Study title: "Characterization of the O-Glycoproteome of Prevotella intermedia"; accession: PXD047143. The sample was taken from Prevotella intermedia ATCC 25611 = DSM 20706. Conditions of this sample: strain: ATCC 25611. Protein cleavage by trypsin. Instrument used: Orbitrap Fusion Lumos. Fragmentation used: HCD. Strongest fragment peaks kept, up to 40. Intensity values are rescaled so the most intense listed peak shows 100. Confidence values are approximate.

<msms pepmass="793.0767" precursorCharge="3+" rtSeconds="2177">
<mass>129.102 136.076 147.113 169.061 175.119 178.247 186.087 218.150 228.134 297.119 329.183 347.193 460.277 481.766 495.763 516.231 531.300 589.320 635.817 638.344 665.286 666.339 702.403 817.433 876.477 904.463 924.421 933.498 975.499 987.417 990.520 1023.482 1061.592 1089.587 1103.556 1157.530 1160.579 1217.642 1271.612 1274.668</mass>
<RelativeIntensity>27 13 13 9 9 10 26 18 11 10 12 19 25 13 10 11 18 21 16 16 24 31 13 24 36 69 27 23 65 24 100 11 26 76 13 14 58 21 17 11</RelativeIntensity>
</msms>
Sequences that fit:
  VMIH[Carbamidomethyl]QPLGGVQGQASDIEIEAK (toss-up)
  [Carbamidomethyl]-VMIHQPLGGVQGQASDIEIEAK (long shot)
Neutral mass: 2376.208 Da
Fragment assignments (best match): {"147.11": "y1", "218.15": "y2", "347.19": "y3", "460.28": "y4", "589.32": "y5", "702.40": "y6", "817.43": "y7", "904.46": "y8", "975.50": "y9", "1103.56": "y10", "1160.58": "y11", "666.34": "b5", "876.48": "b7", "933.50": "b8", "990.52": "b9", "495.76": "b9 2+", "1089.59": "b10", "1217.64": "b11", "1274.67": "b12", "129.10": "y1-H2O", "329.18": "y3-H2O", "1271.61": "y12-NH3", "635.82": "y12-H2O 2+", "638.34": "a5", "1061.59": "a10", "186.09": "int QG", "228.13": "int VQ"}